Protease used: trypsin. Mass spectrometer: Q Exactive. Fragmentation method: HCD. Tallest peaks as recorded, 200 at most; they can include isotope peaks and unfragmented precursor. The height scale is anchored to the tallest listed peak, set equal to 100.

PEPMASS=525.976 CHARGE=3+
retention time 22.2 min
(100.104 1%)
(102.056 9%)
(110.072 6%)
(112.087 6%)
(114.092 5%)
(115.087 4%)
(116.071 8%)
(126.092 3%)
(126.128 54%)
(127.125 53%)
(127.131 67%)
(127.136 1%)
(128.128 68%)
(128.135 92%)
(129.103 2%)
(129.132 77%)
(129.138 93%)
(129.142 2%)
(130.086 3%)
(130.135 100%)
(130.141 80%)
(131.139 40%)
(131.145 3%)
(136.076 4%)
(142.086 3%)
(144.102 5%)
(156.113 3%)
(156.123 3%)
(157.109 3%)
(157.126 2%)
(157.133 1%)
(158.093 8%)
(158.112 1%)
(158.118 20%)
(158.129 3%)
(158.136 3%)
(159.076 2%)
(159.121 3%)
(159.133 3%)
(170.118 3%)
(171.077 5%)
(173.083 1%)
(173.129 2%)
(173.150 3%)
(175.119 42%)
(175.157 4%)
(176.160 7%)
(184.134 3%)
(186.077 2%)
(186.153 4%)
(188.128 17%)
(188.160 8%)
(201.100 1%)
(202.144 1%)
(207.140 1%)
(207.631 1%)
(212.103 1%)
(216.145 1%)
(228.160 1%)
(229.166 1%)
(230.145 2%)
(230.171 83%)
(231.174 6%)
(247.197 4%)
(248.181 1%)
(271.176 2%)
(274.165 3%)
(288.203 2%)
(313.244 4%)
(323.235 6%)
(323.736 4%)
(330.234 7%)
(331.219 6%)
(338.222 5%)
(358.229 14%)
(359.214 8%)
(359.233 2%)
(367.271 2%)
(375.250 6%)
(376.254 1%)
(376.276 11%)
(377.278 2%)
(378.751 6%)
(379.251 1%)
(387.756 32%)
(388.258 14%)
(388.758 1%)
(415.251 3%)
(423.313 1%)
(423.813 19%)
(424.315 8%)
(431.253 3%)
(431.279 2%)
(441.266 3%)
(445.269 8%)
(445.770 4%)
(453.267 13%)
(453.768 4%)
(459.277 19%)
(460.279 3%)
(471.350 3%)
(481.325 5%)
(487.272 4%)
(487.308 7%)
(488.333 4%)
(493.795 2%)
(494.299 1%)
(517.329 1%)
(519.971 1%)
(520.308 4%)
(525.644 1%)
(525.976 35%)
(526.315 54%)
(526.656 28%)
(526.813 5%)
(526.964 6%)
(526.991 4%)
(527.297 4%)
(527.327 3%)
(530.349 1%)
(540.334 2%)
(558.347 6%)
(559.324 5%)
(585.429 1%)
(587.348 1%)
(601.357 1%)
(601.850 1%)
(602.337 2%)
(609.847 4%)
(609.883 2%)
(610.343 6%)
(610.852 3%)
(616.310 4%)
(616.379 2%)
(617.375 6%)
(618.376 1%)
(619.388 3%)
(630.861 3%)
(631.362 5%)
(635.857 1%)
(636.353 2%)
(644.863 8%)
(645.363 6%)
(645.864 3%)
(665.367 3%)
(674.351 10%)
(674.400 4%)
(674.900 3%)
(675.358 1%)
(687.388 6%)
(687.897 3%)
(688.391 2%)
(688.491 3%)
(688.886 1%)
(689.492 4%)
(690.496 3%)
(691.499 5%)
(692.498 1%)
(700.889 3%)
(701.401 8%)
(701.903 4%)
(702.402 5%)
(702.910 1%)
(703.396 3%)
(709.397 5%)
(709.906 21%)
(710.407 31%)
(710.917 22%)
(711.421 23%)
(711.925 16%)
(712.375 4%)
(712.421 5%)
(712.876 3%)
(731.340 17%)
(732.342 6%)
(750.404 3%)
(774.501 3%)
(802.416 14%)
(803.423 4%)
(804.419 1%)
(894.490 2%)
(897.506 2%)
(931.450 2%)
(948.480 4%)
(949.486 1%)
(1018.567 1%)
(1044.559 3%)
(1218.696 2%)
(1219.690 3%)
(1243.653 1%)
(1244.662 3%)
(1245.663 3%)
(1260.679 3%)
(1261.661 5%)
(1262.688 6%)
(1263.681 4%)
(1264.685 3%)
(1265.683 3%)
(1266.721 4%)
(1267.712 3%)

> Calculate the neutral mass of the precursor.
1574.906 Da [(m/z − 1.00728) × 3].

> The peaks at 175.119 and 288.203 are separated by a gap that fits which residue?
The gap comes to 113.084. The residue that fits is leucine or isoleucine (L/I), residue mass 113.084.

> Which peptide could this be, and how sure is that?
1. [+229.1629]-QTVEDEK[+229.1629]LR, probability 99%

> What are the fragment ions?
  102.06 immonium E
  112.09 immonium R-NH3
  126.13 reporter ion
  127.13 reporter ion
  127.13 reporter ion
  127.14 reporter ion
  128.13 reporter ion
  128.14 reporter ion
  129.13 reporter ion
  129.14 reporter ion
  129.14 reporter ion
  130.14 reporter ion
  130.14 reporter ion
  131.14 reporter ion
  131.15 reporter ion
  157.11 y1-H2O
  158.09 y1-NH3
  175.12 y1
  230.17 whole tag
  231.17 whole tag isotope
  271.18 y2-NH3
  288.20 y2
  323.24 y3^2
  323.74 y3^2 isotope
  330.23 a1
  358.23 b1
  359.23 b1 isotope
  378.75 y4-H2O^2
  379.25 y4-H2O^2 isotope
  387.76 y4^2
  388.26 y4^2 isotope
  388.76 y4^2 2nd isotope
  431.28 a2
  441.27 b2-H2O
  445.27 y5^2
  445.77 y5^2 isotope
  459.28 b2
  460.28 b2 isotope
  519.97 p-H2O^3
  525.98 p^3
  526.32 p^3 isotope
  530.35 a3
  540.33 b3-H2O
  558.35 b3
  559.32 y7^2
  602.34 internal-DEK[+229.1629]
  609.85 y8^2
  610.34 y8^2 isotope
  635.86 b7-H2O^2
  636.35 b7-NH3^2
  644.86 b7^2
  645.36 b7^2 isotope
  645.86 b7^2 2nd isotope
  687.39 b4
  688.39 b4 isotope
  701.40 b8^2
  701.90 b8^2 isotope
  702.40 b8^2 2nd isotope
  702.91 b8^2 3rd isotope
  774.50 y4
  802.42 b5
  803.42 b5 isotope
  931.45 b6
  1018.57 y6
  1218.70 y8
  1219.69 y8 isotope

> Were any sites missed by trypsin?
1 missed: after K7.